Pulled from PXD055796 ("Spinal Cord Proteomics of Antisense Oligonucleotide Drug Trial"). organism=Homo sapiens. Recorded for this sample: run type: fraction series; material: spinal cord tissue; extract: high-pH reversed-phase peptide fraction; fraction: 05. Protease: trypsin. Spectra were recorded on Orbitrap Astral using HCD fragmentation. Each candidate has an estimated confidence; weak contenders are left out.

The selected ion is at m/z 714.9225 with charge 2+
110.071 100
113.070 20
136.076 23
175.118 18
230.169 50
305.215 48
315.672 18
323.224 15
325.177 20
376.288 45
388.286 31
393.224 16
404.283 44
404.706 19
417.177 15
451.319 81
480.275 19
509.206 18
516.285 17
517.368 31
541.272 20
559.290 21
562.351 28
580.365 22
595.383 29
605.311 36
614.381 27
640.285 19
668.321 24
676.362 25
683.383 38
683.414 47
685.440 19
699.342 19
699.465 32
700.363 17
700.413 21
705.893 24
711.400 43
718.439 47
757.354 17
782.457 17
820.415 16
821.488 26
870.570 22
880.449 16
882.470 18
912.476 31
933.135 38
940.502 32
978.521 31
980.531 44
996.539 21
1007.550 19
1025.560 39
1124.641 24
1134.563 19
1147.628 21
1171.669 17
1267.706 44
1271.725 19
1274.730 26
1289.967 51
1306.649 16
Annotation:
305.215 whole tag
376.288 a(1)
404.283 b(1)
404.706 y(4)-NH3++
451.319 y(1)
517.368 b(2)
562.351 y(2)-H2O
580.365 y(2)
711.400 y(3)
718.439 b(4)
912.476 y(5)
978.521 b(6)
1007.550 y(6)-H2O
1025.560 y(6)
What it could be:
- [TMTpro]-VLSNMEK[TMTpro] - 0.95
Mods: a TMTpro tag on the N-terminus and a TMTpro tag on K7
Theoretical neutral mass: 1427.8303 Da
Share of listed intensity explained: 29%
Backbone bonds with an ion: 5 of 6
Source protein: Inositol monophosphatase 1 (IMPA1, P29218)
Protein positions: 175-181
Taxon: Homo sapiens
Order taken from the database: S3-N4